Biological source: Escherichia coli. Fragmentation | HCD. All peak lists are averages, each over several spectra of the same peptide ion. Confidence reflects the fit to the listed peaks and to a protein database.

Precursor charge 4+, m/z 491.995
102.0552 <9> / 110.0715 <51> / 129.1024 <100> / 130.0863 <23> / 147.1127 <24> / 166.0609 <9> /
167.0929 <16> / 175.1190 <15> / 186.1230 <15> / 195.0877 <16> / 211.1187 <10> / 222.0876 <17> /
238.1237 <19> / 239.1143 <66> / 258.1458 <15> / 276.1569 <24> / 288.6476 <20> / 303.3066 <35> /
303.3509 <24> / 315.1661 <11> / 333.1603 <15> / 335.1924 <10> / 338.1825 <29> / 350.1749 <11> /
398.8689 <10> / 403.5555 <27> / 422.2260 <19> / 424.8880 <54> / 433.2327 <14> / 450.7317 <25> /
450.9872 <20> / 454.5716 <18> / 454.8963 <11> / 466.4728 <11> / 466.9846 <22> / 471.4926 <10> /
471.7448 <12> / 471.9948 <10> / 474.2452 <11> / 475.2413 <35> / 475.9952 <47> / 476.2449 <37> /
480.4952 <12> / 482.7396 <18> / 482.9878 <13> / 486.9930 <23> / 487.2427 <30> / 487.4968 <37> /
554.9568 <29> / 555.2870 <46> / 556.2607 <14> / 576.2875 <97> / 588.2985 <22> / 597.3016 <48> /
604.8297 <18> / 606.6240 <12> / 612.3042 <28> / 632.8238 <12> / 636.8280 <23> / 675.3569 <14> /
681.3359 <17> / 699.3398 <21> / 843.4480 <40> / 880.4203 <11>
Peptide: THM[Oxidation]AVHPM[Oxidation]GKPAVTHYR (high, 99%)
PTMs: oxidation on M3 and oxidation on M8
Chemical formula: C85H133N27O23S2
Monoisotopic mass: 1963.9509 Da
Intensity explained: 43%
From protein: Ribosomal large subunit pseudouridine synthase D (rluD, P33643)
Location: 197-213
Residues the ladder does not order: T1-H2, M3-H6, M8-K10, P11-A12
What each peak is: 110.07: Imm-H, 175.12: y1, 211.12: a2, 238.12: y3²⁺, 239.11: b2, 288.65: y4²⁺, 333.16: internal M[Oxidation]GK, 338.18: y2, 422.23: y7²⁺, 424.89: y11³⁺, 475.24: y3, 476.00: precursor-CH4SO⁴⁺, 476.24: precursor-CH4SO⁴⁺ 13C, 487.50: precursor-H2O⁴⁺, 576.29: y4, 588.30: y10²⁺, 604.83: y11-CH4SO²⁺, 636.83: y11²⁺, 675.36: y5, 843.45: y7